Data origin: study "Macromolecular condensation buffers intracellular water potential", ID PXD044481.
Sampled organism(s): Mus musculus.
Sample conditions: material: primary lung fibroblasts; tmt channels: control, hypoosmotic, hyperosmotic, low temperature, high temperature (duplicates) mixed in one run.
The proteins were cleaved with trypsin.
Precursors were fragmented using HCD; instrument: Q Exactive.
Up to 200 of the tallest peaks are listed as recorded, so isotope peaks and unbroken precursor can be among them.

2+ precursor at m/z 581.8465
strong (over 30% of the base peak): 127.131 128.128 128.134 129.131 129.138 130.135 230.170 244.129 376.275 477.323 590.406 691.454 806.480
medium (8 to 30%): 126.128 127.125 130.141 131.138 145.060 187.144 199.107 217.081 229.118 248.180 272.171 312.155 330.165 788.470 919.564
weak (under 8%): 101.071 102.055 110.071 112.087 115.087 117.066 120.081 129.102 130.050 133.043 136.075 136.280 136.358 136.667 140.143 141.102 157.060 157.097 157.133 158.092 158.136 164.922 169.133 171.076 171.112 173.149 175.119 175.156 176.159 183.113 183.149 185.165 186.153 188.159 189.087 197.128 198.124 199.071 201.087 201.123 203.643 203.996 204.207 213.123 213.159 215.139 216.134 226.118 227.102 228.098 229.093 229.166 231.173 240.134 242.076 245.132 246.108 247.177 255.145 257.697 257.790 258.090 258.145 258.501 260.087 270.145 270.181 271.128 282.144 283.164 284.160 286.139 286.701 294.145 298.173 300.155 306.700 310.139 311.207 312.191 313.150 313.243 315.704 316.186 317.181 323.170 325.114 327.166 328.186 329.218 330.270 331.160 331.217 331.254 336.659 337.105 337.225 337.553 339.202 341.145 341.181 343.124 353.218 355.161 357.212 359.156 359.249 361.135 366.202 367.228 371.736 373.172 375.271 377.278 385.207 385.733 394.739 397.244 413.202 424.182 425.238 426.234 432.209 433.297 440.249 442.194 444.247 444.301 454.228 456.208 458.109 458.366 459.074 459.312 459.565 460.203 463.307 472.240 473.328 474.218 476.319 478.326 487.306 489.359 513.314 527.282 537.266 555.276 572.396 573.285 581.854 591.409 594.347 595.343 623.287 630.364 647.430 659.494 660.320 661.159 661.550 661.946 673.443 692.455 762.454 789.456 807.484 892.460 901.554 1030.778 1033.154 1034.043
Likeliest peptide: SGVLDTLTK[TMT6plex]
Confidence: 99%
Not ruled out: none found
Modifications: a TMT 6/10/11-plex tag on K9
Elemental formula: C48[13C]4H92N11[15N]O17
Calculated monoisotopic mass: 1161.6808 Da
Precursor error: -2.0 ppm
Explained intensity: 78%
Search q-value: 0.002
Protein: c-Myc-binding protein (Mycbp, Q9EQS3)
Protein's organism: Mus musculus
Measured neutral mass: 1161.678 Da
Order not shown by the fragments: S1-G2
Assigned peaks:
117.066,a2
126.128,tag reporter
127.125,tag reporter
127.131,tag reporter
128.128,tag reporter
128.134,tag reporter
129.102,internal GV-CO
129.131,tag reporter
129.138,tag reporter
130.135,tag reporter
130.141,tag reporter
131.138,tag reporter
145.060,b2
157.097,internal GV
185.165,internal VL-CO
187.144,internal TL-CO
189.087,internal DT-CO
197.128,internal TL-H2O
199.071,internal DT-H2O
201.123,internal LD-CO
213.159,internal VL
215.139,internal TL
216.134,a3
217.081,internal DT
226.118,b3-H2O
229.118,internal LD
230.170,tag ion
231.173,tag ion M+1
244.129,b3
245.132,b3 M+1
270.181,internal GVL
298.173,internal TLT-H2O
312.155,internal LDT-H2O
316.186,internal TLT
328.186,internal VLD
329.218,a4
330.165,internal LDT
337.225,y4-H2O^2
339.202,b4-H2O
357.212,b4
359.249,y1-NH3
376.275,y1
377.278,y1 M+1
385.207,internal GVLD
394.739,y5-H2O^2
444.247,a5
454.228,b5-H2O
459.312,y2-H2O
472.240,b5
477.323,y2
478.326,y2 M+1
555.276,b6-H2O
572.396,y3-H2O
573.285,b6
590.406,y3
591.409,y3 M+1
673.443,y4-H2O
691.454,y4
692.455,y4 M+1
788.470,y5-H2O
789.456,y5-NH3
806.480,y5
807.484,y5 M+1
901.554,y6-H2O
919.564,y6